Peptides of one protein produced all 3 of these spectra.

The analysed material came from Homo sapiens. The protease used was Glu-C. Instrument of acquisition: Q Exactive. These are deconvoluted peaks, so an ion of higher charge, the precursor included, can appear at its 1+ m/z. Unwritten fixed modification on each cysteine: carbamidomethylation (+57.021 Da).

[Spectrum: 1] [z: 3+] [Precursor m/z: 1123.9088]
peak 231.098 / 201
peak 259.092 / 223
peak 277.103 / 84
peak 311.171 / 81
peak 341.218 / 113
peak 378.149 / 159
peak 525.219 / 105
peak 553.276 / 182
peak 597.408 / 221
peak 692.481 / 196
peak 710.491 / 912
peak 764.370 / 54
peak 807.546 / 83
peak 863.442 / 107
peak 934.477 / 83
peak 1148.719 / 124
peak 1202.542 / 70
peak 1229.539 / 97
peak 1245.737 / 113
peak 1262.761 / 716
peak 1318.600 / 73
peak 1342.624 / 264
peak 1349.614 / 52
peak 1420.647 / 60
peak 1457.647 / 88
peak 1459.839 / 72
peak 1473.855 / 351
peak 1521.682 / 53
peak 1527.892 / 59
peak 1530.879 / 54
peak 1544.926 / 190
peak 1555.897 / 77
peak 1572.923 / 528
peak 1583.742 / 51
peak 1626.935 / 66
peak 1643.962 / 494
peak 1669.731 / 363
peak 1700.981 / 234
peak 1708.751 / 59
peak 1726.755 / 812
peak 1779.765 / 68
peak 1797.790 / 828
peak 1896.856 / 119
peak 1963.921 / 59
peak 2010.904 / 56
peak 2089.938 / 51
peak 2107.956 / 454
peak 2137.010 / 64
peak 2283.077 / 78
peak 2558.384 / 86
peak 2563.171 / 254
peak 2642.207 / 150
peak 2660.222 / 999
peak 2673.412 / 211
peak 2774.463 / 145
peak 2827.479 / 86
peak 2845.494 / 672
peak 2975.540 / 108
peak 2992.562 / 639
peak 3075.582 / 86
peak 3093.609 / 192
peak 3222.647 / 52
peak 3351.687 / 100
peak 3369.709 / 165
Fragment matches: 277.103 (y2 +EE), 378.149 (y3 +T), 525.219 (y4 +F), 1229.539 (y10), 1342.624 (y11 +I), 1457.647 (y12 +D), 1669.731 (y14 +PD), 1726.755 (y15 +G), 1797.790 (y16 +A), 1896.856 (y17 +V), 2010.904 (y18 +N), 2107.956 (y19 +P), 2563.171 (y23), 2660.222 (y24 +P), 341.218 (b3 +LVQ), 597.408 (b5 +KK), 710.491 (b6 +I), 807.546 (b7 +P), 1148.719 (b10 +PPF), 1262.761 (b11 +N), 1473.855 (b13 +PN), 1572.923 (b14 +V), 1643.962 (b15 +A), 1700.981 (b16 +G), 2558.384 (b23), 2673.412 (b24 +D), 2774.463 (b25 +T), 2845.494 (b26 +A), 2992.562 (b27 +F), 3093.609 (b28 +T), 3222.647 (b29 +E), 259.092 (y2-H2O), 1708.751 (y15-H2O), 1779.765 (y16-H2O), 2089.938 (y19-H2O), 2642.207 (y24-H2O), 692.481 (b6-H2O), 1245.737 (b11-NH3), 1555.897 (b14-NH3), 1626.935 (b15-NH3), 2827.479 (b26-H2O), 2975.540 (b27-NH3), 3075.582 (b28-H2O), 1544.926 (a14), 3369.709 (p), 231.098 (internal TE), 311.171 (internal PNV), 553.276 (internal PPPFN)
Rank 1: LVQKKIPPPFNPNVAGPDDIRNFDTAFTEE, probability 0.99

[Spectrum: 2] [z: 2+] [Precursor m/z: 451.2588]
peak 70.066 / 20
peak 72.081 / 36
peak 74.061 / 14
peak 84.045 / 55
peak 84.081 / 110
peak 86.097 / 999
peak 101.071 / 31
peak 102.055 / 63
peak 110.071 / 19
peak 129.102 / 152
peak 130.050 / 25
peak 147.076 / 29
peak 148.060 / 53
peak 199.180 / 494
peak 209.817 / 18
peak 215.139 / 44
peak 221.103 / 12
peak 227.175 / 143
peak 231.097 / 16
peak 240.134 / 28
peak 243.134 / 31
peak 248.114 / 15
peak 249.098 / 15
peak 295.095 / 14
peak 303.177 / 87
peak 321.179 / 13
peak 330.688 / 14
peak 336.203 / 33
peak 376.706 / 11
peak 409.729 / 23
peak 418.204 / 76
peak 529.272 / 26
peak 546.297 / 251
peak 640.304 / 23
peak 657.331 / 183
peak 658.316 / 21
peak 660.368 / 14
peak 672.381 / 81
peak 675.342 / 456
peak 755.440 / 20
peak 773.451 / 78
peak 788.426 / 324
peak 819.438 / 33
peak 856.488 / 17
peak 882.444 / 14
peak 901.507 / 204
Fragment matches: 147.076 (y1 +Q), 303.177 (y2 +R), 418.204 (y3 +D), 546.297 (y4 +K), 675.342 (y5 +E), 788.426 (y6 +L), 227.175 (b2 +LL), 755.440 (b6), 130.050 (y1-NH3), 529.272 (y4-NH3), 657.331 (y5-H2O), 658.316 (y5-NH3), 199.180 (a2), 901.507 (p), 215.139 (internal LE-CO), 243.134 (internal LE), 84.045 (imm. E-H2O), 84.081 (imm. K-NH3), 86.097 (imm. L/I), 101.071 (imm. Q), 102.055 (imm. E)
Rank 1: LLEKDRQ, probability 0.99

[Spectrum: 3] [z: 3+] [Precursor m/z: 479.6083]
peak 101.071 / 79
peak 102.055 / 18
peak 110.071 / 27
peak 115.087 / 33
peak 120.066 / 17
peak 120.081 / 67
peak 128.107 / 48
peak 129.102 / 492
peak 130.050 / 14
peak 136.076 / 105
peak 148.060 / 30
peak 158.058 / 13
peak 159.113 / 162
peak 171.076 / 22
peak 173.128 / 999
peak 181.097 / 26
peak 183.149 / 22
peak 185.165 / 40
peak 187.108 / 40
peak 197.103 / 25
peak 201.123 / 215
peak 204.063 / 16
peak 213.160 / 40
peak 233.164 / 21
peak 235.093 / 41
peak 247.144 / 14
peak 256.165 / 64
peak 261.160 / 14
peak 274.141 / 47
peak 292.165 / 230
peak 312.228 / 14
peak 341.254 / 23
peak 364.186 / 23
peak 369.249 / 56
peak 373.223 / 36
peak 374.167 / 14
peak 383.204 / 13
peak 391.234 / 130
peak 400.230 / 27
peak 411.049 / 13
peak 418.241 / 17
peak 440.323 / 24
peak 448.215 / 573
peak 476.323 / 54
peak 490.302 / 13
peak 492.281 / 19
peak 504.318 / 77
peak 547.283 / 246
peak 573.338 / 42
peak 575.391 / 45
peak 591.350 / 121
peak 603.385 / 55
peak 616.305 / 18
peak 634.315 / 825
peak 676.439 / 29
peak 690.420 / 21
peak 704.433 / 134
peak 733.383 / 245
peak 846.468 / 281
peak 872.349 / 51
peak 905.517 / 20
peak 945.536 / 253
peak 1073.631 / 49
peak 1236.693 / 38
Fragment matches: 148.060 (y1 +E), 235.093 (y2 +S), 448.215 (y4 +GR), 547.283 (y5 +V), 634.315 (y6 +S), 733.383 (y7 +V), 846.468 (y8 +L), 945.536 (y9 +V), 1073.631 (y10 +K), 1236.693 (y11 +Y), 201.123 (b2 +TV), 364.186 (b3 +Y), 492.281 (b4 +K), 591.350 (b5 +V), 704.433 (b6 +L), 130.050 (y1-H2O), 374.167 (y3-NH3), 616.305 (y6-H2O), 573.338 (b5-H2O), 173.128 (a2), 676.439 (a6), 159.113 (internal VS-CO), 185.165 (internal VL-CO), 187.108 (internal VS), 213.160 (internal VL), 292.165 (internal YK), 312.228 (internal VLV), 341.254 (internal KVL), 391.234 (internal VYK), 400.230 (internal SVGR), 440.323 (internal KVLV), 490.302 (internal VYKV), 504.318 (internal YKVL), 102.055 (imm. E), 136.076 (imm. Y)
Rank 1: TVYKVLVSVGRSE, probability 0.99

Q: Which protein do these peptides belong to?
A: Serine/threonine-protein kinase Sgk3 (SGK3, Q96BR1).

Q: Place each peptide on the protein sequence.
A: TVYKVLVSVGRSE (32-44), LLEKDRQ (395-401), LVQKKIPPPFNPNVAGPDDIRNFDTAFTEE (427-456).

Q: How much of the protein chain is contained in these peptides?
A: Together they cover 50 out of 496 residues (10%).